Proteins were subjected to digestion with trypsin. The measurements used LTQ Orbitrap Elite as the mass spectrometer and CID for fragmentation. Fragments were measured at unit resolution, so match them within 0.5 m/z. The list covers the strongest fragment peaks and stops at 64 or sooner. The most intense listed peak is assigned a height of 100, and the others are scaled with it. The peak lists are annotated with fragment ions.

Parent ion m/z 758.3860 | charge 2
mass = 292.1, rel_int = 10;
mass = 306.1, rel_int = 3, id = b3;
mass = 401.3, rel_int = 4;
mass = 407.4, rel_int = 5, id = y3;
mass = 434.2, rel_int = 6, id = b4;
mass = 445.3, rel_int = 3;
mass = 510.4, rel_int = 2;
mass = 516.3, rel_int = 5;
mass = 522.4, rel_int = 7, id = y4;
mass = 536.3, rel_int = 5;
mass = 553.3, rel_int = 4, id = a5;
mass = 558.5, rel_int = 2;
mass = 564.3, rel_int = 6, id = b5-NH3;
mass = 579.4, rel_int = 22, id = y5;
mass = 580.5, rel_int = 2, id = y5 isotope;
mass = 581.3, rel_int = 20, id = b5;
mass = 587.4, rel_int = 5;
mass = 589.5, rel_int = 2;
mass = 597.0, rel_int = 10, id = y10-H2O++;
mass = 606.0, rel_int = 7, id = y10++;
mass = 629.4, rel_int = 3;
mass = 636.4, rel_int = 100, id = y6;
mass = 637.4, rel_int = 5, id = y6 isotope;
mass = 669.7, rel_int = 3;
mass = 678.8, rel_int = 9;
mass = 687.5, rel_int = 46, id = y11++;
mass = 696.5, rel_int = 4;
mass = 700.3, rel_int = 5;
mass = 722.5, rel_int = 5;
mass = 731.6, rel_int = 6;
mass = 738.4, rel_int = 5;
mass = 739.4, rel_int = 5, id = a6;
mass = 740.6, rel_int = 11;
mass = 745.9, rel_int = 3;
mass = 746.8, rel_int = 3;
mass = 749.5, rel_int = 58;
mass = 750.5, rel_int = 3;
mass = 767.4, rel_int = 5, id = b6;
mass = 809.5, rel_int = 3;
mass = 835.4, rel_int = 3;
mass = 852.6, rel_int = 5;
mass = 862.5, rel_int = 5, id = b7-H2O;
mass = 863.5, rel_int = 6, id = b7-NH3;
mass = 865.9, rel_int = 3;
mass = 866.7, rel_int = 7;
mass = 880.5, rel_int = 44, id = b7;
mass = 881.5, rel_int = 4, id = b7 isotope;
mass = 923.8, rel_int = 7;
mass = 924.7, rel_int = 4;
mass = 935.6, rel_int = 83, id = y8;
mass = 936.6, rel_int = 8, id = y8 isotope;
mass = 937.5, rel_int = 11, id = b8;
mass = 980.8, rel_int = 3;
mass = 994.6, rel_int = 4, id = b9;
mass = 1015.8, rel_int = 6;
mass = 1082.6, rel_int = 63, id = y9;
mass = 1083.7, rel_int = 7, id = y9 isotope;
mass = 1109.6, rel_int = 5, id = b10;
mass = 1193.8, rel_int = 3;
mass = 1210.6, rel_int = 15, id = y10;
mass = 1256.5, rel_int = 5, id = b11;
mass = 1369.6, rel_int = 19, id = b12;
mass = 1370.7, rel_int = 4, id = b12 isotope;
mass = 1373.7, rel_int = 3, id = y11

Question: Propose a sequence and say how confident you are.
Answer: {"AAYQFWLGGDFIK": "99%"}

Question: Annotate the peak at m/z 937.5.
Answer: That's b8 at m/z 937.5, in other words the first 8 residues (AAYQFWLG), charge 1+.